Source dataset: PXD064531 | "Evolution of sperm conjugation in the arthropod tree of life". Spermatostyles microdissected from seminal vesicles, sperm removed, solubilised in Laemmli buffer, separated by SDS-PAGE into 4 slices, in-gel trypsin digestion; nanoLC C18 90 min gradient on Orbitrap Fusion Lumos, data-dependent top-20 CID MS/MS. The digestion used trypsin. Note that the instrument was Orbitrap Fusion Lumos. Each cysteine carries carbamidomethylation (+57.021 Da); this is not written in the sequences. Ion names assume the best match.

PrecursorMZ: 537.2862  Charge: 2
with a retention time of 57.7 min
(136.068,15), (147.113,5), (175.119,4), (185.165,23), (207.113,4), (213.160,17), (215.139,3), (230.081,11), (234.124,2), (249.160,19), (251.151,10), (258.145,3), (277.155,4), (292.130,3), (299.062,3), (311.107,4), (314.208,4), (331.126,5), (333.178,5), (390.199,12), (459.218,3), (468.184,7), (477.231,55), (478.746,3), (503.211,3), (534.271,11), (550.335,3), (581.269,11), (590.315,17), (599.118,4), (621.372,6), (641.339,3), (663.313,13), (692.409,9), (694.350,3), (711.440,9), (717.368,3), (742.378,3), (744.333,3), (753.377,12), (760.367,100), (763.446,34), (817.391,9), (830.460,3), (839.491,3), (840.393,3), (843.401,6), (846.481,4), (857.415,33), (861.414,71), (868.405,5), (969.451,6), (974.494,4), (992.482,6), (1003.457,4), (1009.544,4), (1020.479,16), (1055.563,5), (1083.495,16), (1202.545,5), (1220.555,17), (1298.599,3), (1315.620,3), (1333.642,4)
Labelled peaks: y1 +R 175.119; y4 +MVE 534.271; y5 +E 663.313; y6 +P 760.367; y7 +T 861.414; y8 +I 974.494; b2 +VI 213.160; b3 +T 314.208; y7-H2O 843.401; y8-H2O²⁺ 478.746; a2 185.165
Candidate sequences:
* VITPEMVER | 99%
Modified residues: none
Theoretical neutral mass: 1072.5587 Da
Precursor mass error: -0.8 ppm
Share of listed intensity explained: 37%
Residues whose order the peaks leave open: M6-E8
Looks chimeric with: YILHNTDYISGGEK (3+), giving y1 147.113; b2 277.155; y3 333.178; y4 390.199; y5 477.231; y6 590.315; b5 641.339; y7 753.377; b7 857.415; y8 868.405; y9 969.451; b8 1020.479; y10 1083.495; y11 1220.555; y12 1333.642